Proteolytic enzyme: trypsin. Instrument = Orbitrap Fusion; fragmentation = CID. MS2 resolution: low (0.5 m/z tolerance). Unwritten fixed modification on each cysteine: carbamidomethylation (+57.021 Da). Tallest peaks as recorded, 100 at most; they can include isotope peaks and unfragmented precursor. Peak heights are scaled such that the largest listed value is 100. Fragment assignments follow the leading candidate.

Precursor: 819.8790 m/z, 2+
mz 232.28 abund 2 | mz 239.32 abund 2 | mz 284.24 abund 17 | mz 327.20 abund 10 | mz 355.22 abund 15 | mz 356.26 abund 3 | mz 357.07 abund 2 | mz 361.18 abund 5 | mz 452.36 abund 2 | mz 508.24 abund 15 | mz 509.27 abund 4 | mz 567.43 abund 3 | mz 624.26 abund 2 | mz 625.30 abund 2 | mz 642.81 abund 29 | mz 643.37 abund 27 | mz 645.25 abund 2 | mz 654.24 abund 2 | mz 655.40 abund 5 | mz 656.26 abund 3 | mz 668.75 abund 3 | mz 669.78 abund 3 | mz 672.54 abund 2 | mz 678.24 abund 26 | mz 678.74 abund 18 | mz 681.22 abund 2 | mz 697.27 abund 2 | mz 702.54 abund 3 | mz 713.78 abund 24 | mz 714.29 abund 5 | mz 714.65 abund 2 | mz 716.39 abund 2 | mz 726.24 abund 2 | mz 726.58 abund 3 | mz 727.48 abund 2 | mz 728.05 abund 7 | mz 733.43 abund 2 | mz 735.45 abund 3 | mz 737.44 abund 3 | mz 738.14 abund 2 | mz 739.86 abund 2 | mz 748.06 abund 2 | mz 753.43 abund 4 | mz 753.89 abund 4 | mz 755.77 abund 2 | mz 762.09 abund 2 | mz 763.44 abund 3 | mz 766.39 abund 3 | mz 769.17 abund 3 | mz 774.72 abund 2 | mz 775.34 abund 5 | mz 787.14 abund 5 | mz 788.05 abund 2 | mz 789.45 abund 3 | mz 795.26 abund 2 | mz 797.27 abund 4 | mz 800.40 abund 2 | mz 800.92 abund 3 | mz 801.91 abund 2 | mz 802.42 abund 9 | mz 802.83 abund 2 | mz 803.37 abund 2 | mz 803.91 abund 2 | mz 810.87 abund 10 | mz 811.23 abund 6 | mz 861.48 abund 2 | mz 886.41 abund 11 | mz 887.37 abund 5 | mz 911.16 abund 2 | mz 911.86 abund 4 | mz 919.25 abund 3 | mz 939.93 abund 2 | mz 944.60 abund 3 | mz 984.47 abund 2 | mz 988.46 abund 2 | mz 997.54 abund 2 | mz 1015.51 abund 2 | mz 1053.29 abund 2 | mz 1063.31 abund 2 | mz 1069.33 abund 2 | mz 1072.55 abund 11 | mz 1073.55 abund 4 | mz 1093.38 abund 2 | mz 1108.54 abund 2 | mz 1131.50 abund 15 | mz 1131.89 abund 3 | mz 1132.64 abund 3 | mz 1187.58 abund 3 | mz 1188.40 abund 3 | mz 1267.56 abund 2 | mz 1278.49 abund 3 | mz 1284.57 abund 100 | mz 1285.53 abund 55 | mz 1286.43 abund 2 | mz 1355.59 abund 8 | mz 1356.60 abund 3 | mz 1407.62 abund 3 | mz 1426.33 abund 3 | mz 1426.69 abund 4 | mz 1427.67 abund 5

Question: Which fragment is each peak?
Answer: 232.28 is y2, 361.18 is y3, 508.24 is y4, 655.40 is y5, 886.41 is y7, 1015.51 is y8, 1072.55 is y9, 1187.58 is y10, 1284.57 is y11, 642.81 is y11(2+), 1355.59 is y12, 678.24 is y12(2+), 1426.69 is y13, 713.78 is y13(2+), 763.44 is y14(2+), 284.24 is b3, 355.22 is b4, 567.43 is b6, 624.26 is b7, 753.43 is b8, 984.47 is b10, 1131.50 is b11, 1407.62 is b13, 1267.56 is y11-NH3, 735.45 is b8-H2O, 327.20 is a4, 810.87 is precursor-H2O(2+), 356.26 is b4 M+1, 509.27 is y4 M+1, 887.37 is y7 M+1, 1073.55 is y9 M+1, 1188.40 is y10 M+1, 1285.53 is y11 M+1, 1356.60 is y12 M+1

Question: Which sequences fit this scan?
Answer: LVAAPDGECAFFEGR (prob. 99%)

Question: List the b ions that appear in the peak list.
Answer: b3, b4, b6, b7, b8, b10, b11 and b13.

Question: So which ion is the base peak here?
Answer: m/z 1284.57: y11, the last 11 residues (PDGECAFFEGR), charge 1+.

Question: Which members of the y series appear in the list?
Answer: y2, y3, y4, y5, y7, y8, y9, y10, y11, y12, y13 and y14.